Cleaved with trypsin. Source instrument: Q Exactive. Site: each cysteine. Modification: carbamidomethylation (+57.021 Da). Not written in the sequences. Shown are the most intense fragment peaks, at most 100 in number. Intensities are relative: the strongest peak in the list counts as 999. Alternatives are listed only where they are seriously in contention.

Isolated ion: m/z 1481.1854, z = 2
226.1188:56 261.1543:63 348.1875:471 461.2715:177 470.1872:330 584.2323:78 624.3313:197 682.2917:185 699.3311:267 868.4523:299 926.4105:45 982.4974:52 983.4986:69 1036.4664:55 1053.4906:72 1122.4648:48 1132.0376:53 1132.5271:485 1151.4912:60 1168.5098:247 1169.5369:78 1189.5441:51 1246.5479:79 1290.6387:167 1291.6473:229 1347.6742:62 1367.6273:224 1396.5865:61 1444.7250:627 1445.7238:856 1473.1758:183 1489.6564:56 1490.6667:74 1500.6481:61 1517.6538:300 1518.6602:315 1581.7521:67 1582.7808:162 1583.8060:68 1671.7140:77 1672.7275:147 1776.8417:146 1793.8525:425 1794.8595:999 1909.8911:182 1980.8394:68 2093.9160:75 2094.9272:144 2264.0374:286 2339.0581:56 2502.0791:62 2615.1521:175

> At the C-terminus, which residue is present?
K, that is, lysine.

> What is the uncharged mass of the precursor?
It comes to 2960.356 Da, via (m/z − 1.00728) × 2.

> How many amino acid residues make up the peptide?
27 amino acid residues.

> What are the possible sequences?
1. IDLENNPQEDPDHPGPPNNPFYISGGK (near certain)

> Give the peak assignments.
1445.7238 → y14 isotope
1444.7250 → y14
348.1875 → y4
1793.8525 → y17
470.1872 → int(PQED)
1518.6602 → b13 isotope
1517.6538 → b13
868.4523 → y8
699.3311 → b6
1168.5098 → b10
1291.6473 → y12 isotope
624.3313 → y6
682.2917 → b6-NH3
461.2715 → y5
1290.6387 → y12
1672.7275 → b15 isotope
1776.8417 → y17-NH3
2094.9272 → b19 isotope
1169.5369 → b21(2+)
1671.7140 → b15
2093.9160 → b19
1490.6667 → a13 isotope
1053.4906 → b9
1581.7521 → y15
261.1543 → y3
1347.6742 → y13
1500.6481 → b13-NH3
1151.4912 → b10-NH3
1489.6564 → a13
226.1188 → int(PQ)
1036.4664 → b9-NH3
1132.0376 → y21(2+)
982.4974 → y9

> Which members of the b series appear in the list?
b6, b9, b10, b13, b15, b19 and b21.

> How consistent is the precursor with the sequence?
Calculation gives m/z 1481.1861, hence an error of -0.5 ppm.

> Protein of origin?
Fe(3+)-pyochelin receptor (fptA, P42512), residues 545 to 571.

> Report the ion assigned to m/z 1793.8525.
m/z 1793.8525 is identified as y17, representing the last 17 residues (PDHPGPPNNPFYISGGK), charge 1+.